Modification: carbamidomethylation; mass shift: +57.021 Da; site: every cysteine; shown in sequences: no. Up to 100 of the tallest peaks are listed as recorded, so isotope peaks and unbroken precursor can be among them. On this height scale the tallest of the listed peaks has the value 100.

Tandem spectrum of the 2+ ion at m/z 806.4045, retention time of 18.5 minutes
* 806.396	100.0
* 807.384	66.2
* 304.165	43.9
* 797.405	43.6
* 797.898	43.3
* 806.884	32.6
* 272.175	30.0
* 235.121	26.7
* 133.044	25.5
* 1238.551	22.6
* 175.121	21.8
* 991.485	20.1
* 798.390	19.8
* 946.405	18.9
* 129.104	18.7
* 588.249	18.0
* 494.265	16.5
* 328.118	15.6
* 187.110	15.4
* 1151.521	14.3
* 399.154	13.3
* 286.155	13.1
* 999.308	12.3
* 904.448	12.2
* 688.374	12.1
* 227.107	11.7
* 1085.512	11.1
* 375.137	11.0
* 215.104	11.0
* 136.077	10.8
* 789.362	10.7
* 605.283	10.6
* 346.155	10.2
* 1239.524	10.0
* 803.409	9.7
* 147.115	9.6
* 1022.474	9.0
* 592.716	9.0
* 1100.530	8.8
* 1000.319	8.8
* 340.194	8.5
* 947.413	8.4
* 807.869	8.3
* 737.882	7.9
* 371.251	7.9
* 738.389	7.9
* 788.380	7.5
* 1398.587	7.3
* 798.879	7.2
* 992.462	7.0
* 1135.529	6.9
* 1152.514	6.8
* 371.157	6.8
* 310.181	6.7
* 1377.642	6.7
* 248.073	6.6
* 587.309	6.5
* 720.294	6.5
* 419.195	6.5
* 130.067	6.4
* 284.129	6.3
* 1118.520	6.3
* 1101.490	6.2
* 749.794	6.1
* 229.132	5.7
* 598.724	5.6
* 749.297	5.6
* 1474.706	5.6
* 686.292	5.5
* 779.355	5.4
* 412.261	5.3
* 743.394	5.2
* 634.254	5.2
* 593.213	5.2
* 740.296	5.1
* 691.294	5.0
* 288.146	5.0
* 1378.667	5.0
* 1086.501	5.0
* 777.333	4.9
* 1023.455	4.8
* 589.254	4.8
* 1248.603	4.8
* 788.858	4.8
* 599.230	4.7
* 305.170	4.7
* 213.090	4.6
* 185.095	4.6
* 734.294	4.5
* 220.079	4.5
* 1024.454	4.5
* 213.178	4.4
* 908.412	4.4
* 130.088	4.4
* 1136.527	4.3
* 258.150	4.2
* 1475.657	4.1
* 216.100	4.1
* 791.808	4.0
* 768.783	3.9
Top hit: HPEIINENGNPSYK (near certain)
Formula: C70H106N20O24
Theoretical neutral mass: 1610.7689 Da
Precursor error: +15.8 ppm
Explained intensity: 15%
Cleavages seen: 10 of 13
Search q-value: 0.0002
From protein: Thioredoxin domain-containing protein 12 (TXNDC12, O95881)
Location: 125-138
Observed mass: 1610.794 Da
Residues the ladder does not order: N8-N10, P11-S12
Fragment annotation:
mz,ion
129.104,y1-H2O+
130.088,y1-NH3+
136.077,imm. Y
147.115,y1+
235.121,b2+
310.181,y2+
346.155,b3-H2O+
494.265,y4+
779.355,y7+
908.412,y8+
1022.474,y9+
1100.530,b10-H2O+
1101.490,b10-NH3+
1118.520,b10+
1135.529,y10+
1136.527,y10+ isotope
1248.603,y11+
1377.642,y12+
1474.706,y13+

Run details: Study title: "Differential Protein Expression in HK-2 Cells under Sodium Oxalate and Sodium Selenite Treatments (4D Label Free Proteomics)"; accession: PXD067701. The specimen is from Homo sapiens. The sample: strain: HK-2; material: cells; treatment: sodium oxalate. Digestion of the proteins employed trypsin. Measured on Q Exactive (HCD).